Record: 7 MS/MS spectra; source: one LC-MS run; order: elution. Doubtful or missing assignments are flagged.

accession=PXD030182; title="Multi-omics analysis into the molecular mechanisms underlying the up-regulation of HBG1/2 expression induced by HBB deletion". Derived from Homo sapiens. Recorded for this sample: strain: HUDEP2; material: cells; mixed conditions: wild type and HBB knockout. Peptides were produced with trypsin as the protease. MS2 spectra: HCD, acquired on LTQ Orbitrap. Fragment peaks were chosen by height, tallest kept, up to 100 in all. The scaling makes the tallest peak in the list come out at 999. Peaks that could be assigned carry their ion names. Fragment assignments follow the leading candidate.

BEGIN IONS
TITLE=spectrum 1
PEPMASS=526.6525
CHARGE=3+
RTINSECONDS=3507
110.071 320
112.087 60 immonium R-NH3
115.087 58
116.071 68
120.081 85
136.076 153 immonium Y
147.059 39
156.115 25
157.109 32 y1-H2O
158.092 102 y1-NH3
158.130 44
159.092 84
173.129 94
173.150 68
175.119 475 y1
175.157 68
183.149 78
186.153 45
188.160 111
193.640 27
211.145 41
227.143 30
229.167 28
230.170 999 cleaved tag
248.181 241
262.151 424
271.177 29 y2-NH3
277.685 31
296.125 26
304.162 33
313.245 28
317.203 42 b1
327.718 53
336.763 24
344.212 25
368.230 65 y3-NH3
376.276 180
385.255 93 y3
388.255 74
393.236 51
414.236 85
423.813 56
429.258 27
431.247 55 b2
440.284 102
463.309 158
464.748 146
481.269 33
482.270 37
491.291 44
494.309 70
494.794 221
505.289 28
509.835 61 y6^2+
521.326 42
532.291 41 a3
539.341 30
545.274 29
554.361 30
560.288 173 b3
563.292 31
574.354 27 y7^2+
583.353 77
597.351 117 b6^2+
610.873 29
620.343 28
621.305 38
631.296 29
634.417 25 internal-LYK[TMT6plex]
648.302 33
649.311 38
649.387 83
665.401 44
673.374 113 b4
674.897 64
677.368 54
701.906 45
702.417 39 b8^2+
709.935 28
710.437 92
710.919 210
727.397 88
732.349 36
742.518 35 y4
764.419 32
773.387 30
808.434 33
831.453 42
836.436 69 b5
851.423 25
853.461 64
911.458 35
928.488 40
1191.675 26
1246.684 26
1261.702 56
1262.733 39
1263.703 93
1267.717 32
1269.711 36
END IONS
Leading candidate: [TMT6plex]-SNELYK[TMT6plex]PLR, probability 99%
Modifications: a TMT 6/10/11-plex tag on the N-terminus and a TMT 6/10/11-plex tag on K6
Species: Homo sapiens

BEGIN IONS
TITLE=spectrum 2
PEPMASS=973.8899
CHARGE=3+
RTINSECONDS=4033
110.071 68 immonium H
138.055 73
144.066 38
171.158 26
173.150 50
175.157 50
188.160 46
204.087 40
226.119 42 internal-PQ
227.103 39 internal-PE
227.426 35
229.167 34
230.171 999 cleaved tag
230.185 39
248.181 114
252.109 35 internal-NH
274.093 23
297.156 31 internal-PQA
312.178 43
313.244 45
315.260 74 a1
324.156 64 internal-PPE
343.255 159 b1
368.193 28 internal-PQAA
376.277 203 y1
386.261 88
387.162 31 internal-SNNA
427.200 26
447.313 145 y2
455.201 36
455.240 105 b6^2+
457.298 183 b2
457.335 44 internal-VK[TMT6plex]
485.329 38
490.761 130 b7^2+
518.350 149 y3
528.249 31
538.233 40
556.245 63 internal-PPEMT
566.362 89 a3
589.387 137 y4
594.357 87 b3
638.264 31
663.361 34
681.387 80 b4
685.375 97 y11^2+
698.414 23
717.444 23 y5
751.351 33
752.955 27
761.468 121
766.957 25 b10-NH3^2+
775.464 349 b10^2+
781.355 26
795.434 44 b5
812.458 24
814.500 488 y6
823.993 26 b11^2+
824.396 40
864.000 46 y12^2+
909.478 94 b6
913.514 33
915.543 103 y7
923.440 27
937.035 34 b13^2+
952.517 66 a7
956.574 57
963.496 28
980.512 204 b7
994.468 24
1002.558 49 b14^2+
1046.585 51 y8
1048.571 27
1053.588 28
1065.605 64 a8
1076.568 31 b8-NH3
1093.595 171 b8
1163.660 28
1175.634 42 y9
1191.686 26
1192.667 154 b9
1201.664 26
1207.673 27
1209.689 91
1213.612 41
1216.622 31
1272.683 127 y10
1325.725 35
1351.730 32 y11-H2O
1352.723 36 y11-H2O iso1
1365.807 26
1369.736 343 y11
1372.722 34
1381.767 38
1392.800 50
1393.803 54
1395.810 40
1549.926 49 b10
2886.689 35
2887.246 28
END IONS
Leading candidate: [TMT6plex]-INHSNNAIVK[TMT6plex]PPEMTPQAAAK[TMT6plex] isolated at M+1, probability 99%
Modifications: a TMT 6/10/11-plex tag on the N-terminus, a TMT 6/10/11-plex tag on K10 and a TMT 6/10/11-plex tag on K21
Species: Homo sapiens

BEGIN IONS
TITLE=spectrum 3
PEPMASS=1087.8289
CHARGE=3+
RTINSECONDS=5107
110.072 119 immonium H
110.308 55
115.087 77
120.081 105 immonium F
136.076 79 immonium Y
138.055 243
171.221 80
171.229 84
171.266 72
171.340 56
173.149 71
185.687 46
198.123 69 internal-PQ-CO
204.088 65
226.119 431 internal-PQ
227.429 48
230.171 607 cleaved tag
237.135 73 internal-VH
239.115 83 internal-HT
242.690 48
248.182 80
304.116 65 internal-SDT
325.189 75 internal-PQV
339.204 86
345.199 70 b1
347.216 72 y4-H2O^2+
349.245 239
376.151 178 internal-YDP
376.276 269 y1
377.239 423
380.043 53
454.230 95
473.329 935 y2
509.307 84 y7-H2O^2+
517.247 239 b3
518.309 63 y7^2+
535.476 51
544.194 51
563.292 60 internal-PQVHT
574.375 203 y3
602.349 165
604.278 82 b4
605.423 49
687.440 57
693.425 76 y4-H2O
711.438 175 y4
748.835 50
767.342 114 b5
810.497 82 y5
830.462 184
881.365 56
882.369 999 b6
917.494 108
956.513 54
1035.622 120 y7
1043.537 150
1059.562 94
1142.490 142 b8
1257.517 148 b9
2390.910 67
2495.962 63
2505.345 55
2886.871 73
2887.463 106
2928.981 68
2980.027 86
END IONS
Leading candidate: [TMT6plex]-DGDSYDPYDFSDTEEEMPQVHTPK[TMT6plex] isolated at M+1, probability 99%
Modifications: a TMT 6/10/11-plex tag on the N-terminus and a TMT 6/10/11-plex tag on K24
Species: Homo sapiens

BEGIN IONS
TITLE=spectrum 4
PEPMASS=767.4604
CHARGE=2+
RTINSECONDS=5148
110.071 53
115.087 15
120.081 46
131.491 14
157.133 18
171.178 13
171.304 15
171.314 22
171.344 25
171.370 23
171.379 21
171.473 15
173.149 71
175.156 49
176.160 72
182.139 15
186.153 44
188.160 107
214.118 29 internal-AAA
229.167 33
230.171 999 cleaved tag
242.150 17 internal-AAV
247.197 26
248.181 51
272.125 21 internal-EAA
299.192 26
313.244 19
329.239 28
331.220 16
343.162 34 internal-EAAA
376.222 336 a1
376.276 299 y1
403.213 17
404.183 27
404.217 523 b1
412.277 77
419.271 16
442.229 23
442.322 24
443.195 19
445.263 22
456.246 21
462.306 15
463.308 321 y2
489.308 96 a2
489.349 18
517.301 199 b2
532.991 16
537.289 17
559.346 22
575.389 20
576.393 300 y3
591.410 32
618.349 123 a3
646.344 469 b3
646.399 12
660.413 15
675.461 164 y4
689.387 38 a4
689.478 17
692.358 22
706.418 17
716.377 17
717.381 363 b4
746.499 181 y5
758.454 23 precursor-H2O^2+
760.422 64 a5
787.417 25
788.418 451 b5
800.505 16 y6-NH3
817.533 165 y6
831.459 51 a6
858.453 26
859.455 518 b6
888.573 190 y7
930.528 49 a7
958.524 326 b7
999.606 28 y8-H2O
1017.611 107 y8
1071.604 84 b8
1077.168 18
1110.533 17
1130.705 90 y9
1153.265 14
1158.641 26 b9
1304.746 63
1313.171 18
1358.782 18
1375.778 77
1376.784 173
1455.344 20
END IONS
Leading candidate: [+229.1629]-C[+71.0371]LEAAAVLSK[+229.1629], probability 90%
Species: Homo sapiens

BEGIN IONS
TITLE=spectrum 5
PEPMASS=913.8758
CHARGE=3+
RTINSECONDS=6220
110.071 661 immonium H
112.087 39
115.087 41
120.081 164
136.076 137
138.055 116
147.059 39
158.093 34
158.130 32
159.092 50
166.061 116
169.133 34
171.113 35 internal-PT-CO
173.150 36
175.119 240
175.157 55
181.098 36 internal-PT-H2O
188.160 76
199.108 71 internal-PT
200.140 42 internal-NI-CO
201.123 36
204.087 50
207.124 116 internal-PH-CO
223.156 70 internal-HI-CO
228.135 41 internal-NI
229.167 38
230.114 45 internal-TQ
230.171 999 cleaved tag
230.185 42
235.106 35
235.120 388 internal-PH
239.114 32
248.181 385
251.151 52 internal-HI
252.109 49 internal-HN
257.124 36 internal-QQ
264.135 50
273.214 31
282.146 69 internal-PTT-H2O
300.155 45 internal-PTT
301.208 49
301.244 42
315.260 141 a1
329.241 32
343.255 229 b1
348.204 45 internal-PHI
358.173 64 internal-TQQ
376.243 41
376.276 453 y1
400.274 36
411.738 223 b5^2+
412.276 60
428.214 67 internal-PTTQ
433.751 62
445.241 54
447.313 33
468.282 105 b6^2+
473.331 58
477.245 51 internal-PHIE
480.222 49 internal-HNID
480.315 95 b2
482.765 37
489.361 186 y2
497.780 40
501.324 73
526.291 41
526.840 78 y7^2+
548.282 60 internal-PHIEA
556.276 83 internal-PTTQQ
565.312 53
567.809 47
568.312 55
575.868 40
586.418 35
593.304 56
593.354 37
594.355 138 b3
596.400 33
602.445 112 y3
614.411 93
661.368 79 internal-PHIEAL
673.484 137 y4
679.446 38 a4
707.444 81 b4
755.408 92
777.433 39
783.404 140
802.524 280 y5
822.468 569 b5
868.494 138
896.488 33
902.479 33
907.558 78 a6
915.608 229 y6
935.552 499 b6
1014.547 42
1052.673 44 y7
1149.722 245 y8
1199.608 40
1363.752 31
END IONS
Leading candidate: [TMT6plex]-IHNIDIPTTQQVPHIEALLK[TMT6plex] isolated at M+1, probability 98%
Modifications: a TMT 6/10/11-plex tag on the N-terminus and a TMT 6/10/11-plex tag on K20
Species: Homo sapiens

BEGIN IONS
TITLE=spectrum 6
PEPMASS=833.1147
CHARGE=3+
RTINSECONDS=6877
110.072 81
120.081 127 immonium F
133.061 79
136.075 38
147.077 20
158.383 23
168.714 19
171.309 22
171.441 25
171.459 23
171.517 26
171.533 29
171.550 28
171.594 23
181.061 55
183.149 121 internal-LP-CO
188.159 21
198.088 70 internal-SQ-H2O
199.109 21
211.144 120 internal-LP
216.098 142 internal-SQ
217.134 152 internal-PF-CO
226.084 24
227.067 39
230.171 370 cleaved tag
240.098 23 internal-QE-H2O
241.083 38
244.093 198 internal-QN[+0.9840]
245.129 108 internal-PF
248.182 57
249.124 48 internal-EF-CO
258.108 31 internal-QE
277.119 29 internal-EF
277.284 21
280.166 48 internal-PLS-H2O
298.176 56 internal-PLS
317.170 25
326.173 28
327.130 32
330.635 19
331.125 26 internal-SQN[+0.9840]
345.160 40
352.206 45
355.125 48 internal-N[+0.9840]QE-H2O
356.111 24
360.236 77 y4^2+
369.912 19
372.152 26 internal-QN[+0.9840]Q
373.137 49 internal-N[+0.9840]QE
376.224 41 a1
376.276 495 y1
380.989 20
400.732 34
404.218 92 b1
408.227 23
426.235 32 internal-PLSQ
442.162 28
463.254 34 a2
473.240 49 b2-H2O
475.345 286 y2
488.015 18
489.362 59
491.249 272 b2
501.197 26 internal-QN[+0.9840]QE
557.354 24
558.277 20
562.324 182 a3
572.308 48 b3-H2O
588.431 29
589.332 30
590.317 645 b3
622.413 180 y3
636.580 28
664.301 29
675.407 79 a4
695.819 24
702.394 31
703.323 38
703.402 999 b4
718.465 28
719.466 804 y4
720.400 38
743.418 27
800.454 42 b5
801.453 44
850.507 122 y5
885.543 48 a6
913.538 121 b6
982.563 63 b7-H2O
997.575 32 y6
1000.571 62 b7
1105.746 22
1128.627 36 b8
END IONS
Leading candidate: [+229.1629]-C[+71.0371]SVLPLSQN[+0.9840]QEFMPFVK[+229.1629], probability 60% or [+229.1629]-C[+71.0371]SVLPLSQNQ[+0.9840]EFMPFVK[+229.1629], probability 20% or [+229.1629]-C[+71.0371]SVLPLSQNQEFMPFVK[+229.1629] isolated at M+1, probability 5%
Species: Homo sapiens

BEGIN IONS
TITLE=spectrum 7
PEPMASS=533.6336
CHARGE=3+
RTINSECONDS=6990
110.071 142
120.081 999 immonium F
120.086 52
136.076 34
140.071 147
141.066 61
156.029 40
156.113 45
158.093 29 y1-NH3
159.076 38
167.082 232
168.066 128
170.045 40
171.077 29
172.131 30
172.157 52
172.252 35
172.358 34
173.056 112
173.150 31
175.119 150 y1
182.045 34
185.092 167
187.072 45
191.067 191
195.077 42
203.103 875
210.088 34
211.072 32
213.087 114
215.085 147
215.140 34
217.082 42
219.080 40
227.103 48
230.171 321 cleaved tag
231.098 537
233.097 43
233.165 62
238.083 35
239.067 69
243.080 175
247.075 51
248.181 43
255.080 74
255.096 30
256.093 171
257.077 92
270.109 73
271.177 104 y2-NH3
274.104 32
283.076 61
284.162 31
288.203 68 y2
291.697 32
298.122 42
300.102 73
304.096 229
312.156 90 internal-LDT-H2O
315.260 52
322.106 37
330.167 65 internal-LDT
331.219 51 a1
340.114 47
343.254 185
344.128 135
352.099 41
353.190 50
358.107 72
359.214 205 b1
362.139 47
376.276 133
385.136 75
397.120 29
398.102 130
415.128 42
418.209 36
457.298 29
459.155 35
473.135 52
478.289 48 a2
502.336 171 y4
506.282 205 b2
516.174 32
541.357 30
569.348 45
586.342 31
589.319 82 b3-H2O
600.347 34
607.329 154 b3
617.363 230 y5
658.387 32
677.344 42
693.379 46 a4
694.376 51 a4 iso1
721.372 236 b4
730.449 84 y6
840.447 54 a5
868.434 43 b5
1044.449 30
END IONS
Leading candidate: [TMT6plex]-EFTNFLDTIIR isolated at M+1, probability 99%
Modifications: a TMT 6/10/11-plex tag on the N-terminus
Species: Homo sapiens